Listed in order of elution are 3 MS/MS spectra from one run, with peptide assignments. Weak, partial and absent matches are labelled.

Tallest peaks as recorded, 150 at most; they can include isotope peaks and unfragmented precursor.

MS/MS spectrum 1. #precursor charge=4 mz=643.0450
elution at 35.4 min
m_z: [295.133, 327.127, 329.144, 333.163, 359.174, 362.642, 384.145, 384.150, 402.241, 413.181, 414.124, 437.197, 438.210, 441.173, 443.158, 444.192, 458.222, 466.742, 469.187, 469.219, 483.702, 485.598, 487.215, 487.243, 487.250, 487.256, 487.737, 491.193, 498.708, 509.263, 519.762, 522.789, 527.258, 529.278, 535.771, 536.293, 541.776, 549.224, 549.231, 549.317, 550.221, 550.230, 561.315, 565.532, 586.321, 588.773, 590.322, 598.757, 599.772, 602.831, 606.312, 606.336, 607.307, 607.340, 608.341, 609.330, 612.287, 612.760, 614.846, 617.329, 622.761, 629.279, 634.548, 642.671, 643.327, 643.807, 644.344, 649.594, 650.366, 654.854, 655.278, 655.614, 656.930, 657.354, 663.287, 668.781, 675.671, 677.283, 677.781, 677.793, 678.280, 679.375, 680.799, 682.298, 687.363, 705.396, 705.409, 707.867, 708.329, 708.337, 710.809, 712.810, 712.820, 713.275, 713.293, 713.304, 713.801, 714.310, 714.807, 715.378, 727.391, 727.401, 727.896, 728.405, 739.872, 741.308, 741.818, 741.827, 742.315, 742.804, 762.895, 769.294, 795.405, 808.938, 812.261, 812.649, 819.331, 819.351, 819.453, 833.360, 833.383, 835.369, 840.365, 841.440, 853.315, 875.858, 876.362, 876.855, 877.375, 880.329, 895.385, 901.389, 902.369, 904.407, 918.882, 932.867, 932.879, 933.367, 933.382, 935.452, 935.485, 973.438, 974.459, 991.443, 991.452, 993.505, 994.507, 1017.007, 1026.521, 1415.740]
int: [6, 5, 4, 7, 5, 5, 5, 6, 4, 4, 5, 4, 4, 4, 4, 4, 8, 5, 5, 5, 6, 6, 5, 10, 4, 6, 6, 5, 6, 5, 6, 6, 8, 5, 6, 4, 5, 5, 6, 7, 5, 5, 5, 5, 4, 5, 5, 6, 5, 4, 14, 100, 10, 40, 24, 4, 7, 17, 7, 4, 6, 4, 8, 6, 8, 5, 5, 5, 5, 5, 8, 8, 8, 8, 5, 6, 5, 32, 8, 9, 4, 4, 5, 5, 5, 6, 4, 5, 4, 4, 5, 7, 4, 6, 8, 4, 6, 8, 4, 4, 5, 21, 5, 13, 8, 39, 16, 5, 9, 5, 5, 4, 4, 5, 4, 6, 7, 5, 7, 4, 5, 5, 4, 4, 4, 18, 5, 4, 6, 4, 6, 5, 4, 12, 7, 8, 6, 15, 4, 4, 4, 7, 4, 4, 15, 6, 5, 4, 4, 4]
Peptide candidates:
* SIE(+14.02)MHHEAM(+15.99)QEAGPGDNVGFNIR	15%
* SIE(+14.02)M(+15.99)HHEAMQEAGPGDNVGFNIR	10%
* SIEM(+15.99)HHE(+14.02)AMQEAGPGDNVGFNIR	10%
* anything else	65%
Too few site-determining ions to place the modification firmly.
Explained peaks for the first candidate: 606.336 (y5); 607.340 (y5+i); 741.308 (b13^2); 677.283 (b11^2); 608.341 (y5+2i); 875.858 (b16^2); 612.760 (b10^2); 487.243 (y9-H2O^2); 677.781 (b11^2+i); 655.614 (b18^3+i); 655.278 (b18^3); 612.287 (b5); 549.317 (y4); 712.810 (b12^2); 819.453 (y7); 668.781 (b11-NH3^2); 932.879 (b17^2); 535.771 (y10-H2O^2); 487.737 (y9-NH3^2); 705.396 (y6); 384.150 (PGDN internal); 549.224 (E(+14.02)MHH internal); 327.127 (GPGD internal); 876.362 (b16^2+i); 678.280 (b11^2+2i); 402.241 (y3); 974.459 (y9-NH3); 329.144 (QEA internal); 933.382 (b17^2+i)

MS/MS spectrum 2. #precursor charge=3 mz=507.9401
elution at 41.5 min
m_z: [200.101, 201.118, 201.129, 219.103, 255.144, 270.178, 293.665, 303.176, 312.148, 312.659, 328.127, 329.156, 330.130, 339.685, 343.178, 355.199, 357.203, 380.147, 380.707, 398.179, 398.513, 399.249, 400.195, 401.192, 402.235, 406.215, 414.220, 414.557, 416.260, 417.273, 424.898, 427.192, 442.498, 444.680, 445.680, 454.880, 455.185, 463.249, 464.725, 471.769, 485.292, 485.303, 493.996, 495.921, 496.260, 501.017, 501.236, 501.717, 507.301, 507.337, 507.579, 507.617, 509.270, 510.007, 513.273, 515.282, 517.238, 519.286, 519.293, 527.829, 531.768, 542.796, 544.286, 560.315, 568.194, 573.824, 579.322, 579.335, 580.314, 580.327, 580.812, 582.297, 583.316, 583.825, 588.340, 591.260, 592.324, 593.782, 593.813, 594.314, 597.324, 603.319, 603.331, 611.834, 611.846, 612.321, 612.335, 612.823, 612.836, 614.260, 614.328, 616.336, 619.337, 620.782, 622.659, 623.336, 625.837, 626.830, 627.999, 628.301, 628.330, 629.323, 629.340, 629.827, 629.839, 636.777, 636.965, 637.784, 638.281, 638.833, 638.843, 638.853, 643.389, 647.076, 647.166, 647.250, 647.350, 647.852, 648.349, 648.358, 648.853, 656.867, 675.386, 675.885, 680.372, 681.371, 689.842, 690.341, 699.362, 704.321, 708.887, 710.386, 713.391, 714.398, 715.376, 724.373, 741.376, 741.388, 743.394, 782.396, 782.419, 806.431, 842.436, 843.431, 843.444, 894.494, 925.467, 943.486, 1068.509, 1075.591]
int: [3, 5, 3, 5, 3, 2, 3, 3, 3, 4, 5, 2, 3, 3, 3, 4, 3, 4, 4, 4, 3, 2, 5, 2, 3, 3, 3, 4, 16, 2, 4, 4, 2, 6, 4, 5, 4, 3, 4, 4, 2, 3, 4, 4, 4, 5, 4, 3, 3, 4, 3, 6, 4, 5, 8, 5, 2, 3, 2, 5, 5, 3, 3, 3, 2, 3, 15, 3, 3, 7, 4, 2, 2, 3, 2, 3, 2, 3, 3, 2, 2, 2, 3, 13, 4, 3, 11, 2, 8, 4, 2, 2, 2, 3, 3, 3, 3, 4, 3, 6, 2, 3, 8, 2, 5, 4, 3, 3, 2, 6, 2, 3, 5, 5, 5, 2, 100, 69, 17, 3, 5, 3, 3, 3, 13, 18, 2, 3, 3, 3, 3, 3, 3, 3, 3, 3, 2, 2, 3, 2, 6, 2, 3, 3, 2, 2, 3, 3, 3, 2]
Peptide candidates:
* DLAGRDITTYLQR	99%
Modifications: none
Bond coverage: 10 of 12
Protein: Actin, cytoplasmic 2 (NEF87_003313, A0ABY6HUK8)
Specificity: one end was not made by the enzyme
Explained peaks: 647.350 (y11^2); 647.852 (y11^2+i); 648.349 (y11^2+2i); 416.260 (y3); 579.322 (y4); 680.372 (y5); 611.834 (y10^2); 612.335 (y10^2+i); 612.836 (y10^2+2i); 513.273 (b5); 580.327 (y4+i); 638.833 (y11-NH3^2); 628.301 (b6); 400.195 (AGRD internal); 648.853 (y11^2+3i); 463.249 (b9-H2O^2); 648.358 (y11^2+2i); 724.373 (b7-NH3); 303.176 (y2); 925.467 (b9-H2O); 842.436 (b8); 943.486 (b9); 713.391 (a7); 894.494 (y7); 329.156 (GRD internal); 741.388 (b7); 583.316 (y9^2); 603.319 (y10-NH3^2); 843.444 (b8+i)

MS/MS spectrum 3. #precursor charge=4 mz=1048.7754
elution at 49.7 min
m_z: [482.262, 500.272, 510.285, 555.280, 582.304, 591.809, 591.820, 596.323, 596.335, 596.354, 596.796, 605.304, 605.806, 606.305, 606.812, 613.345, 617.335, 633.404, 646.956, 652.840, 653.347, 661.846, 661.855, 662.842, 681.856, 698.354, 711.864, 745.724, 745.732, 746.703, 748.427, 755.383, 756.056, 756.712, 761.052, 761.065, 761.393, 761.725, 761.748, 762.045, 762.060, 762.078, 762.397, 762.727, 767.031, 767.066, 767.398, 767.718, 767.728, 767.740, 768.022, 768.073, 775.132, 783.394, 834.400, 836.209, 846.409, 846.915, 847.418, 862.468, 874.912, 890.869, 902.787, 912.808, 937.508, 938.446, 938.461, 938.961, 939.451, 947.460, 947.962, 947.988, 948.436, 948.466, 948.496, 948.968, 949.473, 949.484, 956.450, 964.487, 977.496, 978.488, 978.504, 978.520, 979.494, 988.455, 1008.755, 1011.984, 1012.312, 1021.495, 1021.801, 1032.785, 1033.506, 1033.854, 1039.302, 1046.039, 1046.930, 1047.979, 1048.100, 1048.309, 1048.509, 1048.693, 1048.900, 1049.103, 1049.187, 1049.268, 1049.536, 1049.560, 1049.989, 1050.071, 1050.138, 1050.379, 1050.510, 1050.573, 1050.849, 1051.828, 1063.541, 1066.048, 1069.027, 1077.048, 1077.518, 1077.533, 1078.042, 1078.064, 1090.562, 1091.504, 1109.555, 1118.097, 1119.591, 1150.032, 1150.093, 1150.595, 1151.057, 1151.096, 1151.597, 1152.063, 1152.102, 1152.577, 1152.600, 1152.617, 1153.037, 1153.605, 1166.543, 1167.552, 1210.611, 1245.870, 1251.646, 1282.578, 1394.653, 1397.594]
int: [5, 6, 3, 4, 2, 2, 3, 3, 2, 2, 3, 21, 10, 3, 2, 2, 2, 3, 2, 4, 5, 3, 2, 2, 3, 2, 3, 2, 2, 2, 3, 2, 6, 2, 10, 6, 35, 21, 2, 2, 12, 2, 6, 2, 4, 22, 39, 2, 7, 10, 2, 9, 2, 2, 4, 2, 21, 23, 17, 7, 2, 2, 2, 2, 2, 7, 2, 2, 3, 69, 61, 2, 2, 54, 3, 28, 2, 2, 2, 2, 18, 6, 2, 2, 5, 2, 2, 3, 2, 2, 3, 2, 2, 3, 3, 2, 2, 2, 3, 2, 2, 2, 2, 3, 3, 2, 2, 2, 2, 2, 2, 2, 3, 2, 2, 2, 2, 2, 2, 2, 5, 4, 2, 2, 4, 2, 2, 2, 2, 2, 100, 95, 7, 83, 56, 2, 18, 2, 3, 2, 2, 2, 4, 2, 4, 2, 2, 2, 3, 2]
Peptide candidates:
* HNIDVLEGNEQFINAAKIITHPNFNGNTLDNDIM(+15.99)LIK	55%
* anything else	45%
Explained peaks: 1150.093 (y20^2); 1150.595 (y20^2+i); 1151.096 (y20^2+2i); 947.460 (b17^2); 947.962 (b17^2+i); 1151.597 (y20^2+3i); 948.466 (b17^2+2i); 767.398 (y20^3+i); 948.968 (b17^2+3i); 767.066 (y20^3); 977.496 (y8); 862.468 (y7); 767.728 (y20^3+2i); 653.347 (y11^2); 1090.562 (y9); 748.427 (y6); 596.323 (y10^2); 633.404 (y5); 681.856 (y12^2); 938.961 (b17-NH3^2); 755.383 (b13^2); 938.461 (b17-H2O^2); 1032.785 (prec-CH4SO^4); 978.504 (y8+i); 1118.097 (y20-CH4SO^2); 874.912 (b16-NH3^2)

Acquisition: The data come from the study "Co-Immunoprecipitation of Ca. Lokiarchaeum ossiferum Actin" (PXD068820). The sample originates from Candidatus Lokiarchaeum ossiferum. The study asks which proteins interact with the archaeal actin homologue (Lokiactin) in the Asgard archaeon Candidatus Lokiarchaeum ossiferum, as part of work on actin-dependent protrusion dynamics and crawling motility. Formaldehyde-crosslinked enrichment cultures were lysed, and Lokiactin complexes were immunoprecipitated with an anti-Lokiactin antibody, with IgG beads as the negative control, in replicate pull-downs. Mild formaldehyde crosslinking, detergent lysis, anti-Lokiactin or IgG magnetic-bead IP; on-bead LysC/trypsin digestion, C18 StageTips; nanoLC (Aurora C18, 60 min gradient) on timsTOF HT in DDA-PASEF mode; FragPipe label-free quantification. Sample conditions: material: formaldehyde-crosslinked cell lysate; treatment: anti-Lokiactin antibody pull-down; extract: immunoprecipitation, on-bead digest. Protein digestion was performed with trypsin. What were the spectra measured on? timsTOF HT.